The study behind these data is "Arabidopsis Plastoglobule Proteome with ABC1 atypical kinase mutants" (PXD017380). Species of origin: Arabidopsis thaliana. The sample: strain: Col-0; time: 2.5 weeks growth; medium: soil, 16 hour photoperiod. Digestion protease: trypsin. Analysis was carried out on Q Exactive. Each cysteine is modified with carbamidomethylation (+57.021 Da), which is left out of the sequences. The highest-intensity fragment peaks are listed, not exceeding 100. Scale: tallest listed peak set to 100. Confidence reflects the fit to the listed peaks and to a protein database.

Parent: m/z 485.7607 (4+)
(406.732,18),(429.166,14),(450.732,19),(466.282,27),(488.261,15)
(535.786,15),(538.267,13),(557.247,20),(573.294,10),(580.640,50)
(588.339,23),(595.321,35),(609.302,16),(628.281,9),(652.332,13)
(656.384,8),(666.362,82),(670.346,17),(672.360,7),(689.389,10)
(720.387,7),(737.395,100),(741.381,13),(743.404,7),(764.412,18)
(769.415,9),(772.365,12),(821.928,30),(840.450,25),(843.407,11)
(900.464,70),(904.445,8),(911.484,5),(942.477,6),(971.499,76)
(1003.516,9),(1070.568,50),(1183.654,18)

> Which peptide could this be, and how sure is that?
SLPDSEKIVAYAAEYRK [secure, 99%]

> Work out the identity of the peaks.
737.40 y6 | 666.36 y5 | 971.50 y8 | 900.46 y7 | 1070.57 y9 | 580.64 y15 3+ | 595.32 y4 | 821.93 y14 2+ | 466.28 y3 | 450.73 y7 2+ | 1183.65 y10 | 764.41 y13 2+ | 670.35 int PDSEKI | 535.79 y9 2+ | 429.17 int PDSE | 656.38 y11 2+